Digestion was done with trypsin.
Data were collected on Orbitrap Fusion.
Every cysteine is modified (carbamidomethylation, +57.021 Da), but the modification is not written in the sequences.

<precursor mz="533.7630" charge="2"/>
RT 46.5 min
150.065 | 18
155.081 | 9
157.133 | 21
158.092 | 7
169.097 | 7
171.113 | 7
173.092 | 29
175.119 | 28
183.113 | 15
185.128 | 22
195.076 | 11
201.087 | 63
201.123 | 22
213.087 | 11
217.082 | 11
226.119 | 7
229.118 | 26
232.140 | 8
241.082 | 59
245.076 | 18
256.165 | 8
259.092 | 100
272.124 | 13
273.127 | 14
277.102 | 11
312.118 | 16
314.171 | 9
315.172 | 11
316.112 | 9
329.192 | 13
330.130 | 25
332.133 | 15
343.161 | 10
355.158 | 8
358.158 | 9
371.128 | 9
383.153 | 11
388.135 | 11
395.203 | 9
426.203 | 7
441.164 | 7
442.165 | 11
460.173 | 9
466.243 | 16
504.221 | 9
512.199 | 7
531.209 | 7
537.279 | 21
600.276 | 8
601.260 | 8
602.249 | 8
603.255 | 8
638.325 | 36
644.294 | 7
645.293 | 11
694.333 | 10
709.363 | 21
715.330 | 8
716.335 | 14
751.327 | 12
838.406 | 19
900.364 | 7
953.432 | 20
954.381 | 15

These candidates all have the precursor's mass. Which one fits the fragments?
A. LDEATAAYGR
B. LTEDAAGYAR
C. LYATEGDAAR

Which one? A, LDEATAAYGR. Matches among the b and y ions: 11 for A, 4 for B and 2 for C.

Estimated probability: 99%
Peaks accounted for:
- y6, 638.325
- y1, 175.119
- b2, 229.118
- a2, 201.123
- y5, 537.279
- y7, 709.363
- y9, 953.432
- y8, 838.406
- y4, 466.243
- y3, 395.203
- DEA internal, 316.112
- b3, 358.158
- y2, 232.140
- y1-NH3, 158.092